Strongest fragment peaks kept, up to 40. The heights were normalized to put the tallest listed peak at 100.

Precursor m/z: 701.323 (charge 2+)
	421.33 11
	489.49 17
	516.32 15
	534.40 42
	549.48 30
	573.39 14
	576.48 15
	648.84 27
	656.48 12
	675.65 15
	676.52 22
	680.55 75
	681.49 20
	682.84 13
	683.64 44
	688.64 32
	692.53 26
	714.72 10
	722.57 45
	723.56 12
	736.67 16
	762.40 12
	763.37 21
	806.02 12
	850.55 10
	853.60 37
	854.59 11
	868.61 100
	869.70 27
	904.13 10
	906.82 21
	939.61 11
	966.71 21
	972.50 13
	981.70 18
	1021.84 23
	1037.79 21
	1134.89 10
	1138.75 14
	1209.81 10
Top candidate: SFDAIGMMLATASS (confident, 99%)
PTMs: none | Chemical formula: C59H96N14O21S2 | Explained intensity: 59% | Bonds covered: 8 of 13 | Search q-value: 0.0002 | Precursor neutral mass: 1400.631 Da | Order taken from the database: S1-A4, G6-M7
Assignments:
m/z 421.33: b4
m/z 534.40: b5
m/z 549.48: y6
m/z 573.39: b6-H2O
m/z 680.55: y7
m/z 681.49: y7+i
m/z 692.53: prec-H2O^2
m/z 722.57: b7
m/z 723.56: b7+i
m/z 850.55: y9-H2O
m/z 853.60: b8
m/z 854.59: b8+i
m/z 868.61: y9
m/z 869.70: y9+i
m/z 966.71: b9
m/z 981.70: y10
m/z 1037.79: b10
m/z 1138.75: b11
m/z 1209.81: b12

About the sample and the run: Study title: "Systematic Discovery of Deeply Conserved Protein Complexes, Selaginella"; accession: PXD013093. In terms of species, the sample is from Selaginella moellendorffii. Sample details: run type: fraction series; material: green tissue; extract: native protein extract, size exclusion chromatography; fraction: SEC fraction 23. The proteins were cleaved with trypsin. Data acquired on Orbitrap Fusion Lumos. Fragments were measured at unit resolution, so match them within 0.5 m/z.